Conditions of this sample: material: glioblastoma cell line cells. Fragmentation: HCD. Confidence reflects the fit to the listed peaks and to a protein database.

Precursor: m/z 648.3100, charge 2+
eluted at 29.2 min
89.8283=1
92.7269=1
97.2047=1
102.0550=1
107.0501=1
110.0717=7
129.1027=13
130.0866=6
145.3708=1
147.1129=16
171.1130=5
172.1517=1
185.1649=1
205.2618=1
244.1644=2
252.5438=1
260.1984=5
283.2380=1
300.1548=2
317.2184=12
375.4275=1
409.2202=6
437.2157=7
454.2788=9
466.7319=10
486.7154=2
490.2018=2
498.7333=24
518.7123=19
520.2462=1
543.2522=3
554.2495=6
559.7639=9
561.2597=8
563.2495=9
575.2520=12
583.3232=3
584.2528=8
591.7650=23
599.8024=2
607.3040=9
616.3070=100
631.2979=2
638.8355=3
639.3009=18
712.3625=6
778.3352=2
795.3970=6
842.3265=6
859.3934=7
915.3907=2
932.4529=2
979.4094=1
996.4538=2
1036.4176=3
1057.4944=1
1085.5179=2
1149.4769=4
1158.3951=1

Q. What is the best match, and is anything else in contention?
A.
1. IGEHM(+15.99)EEHGIK (confidence 99%)

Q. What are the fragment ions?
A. 616.3070 precursor-CH4SO++, 498.7333 y8++, 591.7650 y10++, 518.7123 b9++, 639.3009 precursor-H2O++, 147.1129 y1, 129.1027 y1-H2O, 575.2520 b10++, 317.2184 y3, 466.7319 y8-CH4SO++, 559.7639 y10-CH4SO++, 563.2495 y9++, 454.2788 y4, 584.2528 b5, 859.3934 y7, 110.0717 immonium H, 437.2157 b4, 409.2202 a4, 554.2495 y9-H2O++, 712.3625 y6, 130.0866 y1-NH3, 795.3970 y7-CH4SO, 842.3265 b7, 260.1984 y2, 171.1130 b2, 1036.4176 b9, 583.3232 y5, 915.3907 b8-CH4SO, 490.2018 b8++, 996.4538 y8, 300.1548 b3, 778.3352 b7-CH4SO, 979.4094 b8, 102.0550 immonium E

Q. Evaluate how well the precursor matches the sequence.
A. The calculated m/z equals 648.3061; accordingly, the error equals +6.1 ppm.

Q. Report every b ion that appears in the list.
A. b2, b3, b4, b5, b7, b8, b9 and b10.

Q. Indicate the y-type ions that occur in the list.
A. y1, y2, y3, y4, y5, y6, y7, y8, y9 and y10.